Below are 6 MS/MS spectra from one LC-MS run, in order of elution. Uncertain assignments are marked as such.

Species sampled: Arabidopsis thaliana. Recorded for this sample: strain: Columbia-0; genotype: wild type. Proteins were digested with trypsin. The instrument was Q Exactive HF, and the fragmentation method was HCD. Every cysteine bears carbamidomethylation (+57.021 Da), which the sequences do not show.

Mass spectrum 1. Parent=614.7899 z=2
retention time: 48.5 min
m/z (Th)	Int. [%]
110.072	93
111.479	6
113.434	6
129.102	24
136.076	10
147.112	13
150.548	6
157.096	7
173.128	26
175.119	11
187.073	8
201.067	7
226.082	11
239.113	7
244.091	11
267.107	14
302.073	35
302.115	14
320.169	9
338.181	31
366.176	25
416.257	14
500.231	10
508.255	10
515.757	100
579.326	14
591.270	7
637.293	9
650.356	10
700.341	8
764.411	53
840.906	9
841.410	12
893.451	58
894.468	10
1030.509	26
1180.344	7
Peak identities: -
Peptide candidates: no reliable match

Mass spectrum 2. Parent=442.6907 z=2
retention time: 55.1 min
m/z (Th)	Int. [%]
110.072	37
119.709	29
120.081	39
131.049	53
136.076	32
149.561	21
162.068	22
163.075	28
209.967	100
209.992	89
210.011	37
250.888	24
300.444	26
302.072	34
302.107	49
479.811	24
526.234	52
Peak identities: y(4) at 526.23; imm(Y) at 136.08
Peptide candidates:
1) NPM[Oxidation]YMGR - very weak

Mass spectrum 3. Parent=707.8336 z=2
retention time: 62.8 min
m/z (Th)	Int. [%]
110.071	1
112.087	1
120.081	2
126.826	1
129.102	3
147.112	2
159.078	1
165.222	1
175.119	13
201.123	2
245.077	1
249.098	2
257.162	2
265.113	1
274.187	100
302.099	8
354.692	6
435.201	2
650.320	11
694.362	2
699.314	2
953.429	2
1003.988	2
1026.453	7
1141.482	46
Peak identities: -
Peptide candidates: none found

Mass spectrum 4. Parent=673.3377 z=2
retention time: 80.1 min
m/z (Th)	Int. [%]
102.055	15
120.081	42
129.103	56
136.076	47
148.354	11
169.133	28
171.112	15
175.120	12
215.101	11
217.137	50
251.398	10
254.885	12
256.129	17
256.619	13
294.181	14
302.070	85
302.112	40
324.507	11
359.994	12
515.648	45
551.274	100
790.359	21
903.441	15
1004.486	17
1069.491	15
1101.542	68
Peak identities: y(9)++ at 551.27; y(9) at 1101.54; a(2) at 217.14; y(6) at 790.36; y(8) at 1004.49; y(7) at 903.44; imm(E) at 102.06; y(1) at 175.12
Peptide candidates:
1) LMPTIEEELDR - strong
Modified residues: none
Matched intensity: 38%
Residues whose order the peaks leave open: L1-M2, E6-D10

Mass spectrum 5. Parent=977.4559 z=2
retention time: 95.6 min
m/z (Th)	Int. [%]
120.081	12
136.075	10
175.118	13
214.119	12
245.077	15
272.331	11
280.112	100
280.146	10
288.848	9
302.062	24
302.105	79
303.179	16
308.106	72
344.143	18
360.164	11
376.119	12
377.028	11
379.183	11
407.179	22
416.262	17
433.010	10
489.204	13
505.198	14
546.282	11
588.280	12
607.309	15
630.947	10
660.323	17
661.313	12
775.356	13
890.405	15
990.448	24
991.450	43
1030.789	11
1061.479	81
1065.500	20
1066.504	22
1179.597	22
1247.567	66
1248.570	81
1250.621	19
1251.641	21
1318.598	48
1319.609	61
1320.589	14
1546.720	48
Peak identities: -
Peptide candidates: no peptide assigned
Several fragments fit a peptide of similar m/z: CFVGGLAWATNDEDLQR/2 at m/z 976.46, with y(1) at 175.12; y(2) at 303.18; b(2) at 308.11; y(3) at 416.26; y(6) at 775.36; y(8) at 990.45; y(9) at 1061.48; y(10) at 1247.57; y(11) at 1318.60

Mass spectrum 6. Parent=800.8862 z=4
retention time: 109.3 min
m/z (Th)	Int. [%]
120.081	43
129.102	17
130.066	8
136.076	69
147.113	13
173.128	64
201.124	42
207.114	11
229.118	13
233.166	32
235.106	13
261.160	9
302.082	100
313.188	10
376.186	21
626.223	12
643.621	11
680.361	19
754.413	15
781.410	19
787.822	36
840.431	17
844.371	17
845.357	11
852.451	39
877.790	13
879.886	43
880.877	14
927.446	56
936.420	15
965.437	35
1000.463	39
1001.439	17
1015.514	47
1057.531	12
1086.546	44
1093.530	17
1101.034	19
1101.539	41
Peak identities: -
Peptide candidates: unassigned